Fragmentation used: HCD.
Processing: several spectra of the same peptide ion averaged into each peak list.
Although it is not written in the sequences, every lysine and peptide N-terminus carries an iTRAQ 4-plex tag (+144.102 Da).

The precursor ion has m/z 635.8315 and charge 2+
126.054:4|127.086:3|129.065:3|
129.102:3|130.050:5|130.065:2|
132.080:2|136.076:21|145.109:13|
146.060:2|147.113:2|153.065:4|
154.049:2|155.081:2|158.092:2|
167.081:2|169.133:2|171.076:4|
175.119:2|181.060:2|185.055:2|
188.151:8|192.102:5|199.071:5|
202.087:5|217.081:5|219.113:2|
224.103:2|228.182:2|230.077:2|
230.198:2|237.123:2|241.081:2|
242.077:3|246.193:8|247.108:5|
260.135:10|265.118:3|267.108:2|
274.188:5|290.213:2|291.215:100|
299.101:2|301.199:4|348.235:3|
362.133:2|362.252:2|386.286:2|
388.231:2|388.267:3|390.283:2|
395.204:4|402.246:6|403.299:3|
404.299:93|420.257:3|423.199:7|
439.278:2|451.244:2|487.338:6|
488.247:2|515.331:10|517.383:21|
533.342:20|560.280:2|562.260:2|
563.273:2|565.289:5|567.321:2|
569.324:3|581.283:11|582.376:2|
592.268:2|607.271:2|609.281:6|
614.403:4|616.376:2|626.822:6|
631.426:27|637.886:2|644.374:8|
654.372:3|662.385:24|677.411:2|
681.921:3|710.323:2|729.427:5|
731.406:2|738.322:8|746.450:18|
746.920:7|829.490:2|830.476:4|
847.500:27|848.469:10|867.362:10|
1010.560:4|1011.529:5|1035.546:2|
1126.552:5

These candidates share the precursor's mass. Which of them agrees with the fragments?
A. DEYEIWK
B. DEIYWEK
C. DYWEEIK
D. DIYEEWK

Best fit: C
Matched b and y ions per candidate: 3 for A, 4 for B, 11 for C and 3 for D.

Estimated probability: 0.99
Interpreted peaks: y1 291.215, y2 404.299, y4 662.385, imm(Y) 136.076, y3 533.342, intact tag 145.109, a3 581.283, y3-H2O 515.331, y5 848.469, b5 867.362, b1 260.135, y4-H2O 644.374, b4 738.322, b2 423.199, precursor-H2O^2 626.822, b3 609.281, y6 1011.529, y1-NH3 274.188, a2 395.204, y2-H2O 386.286, a4 710.323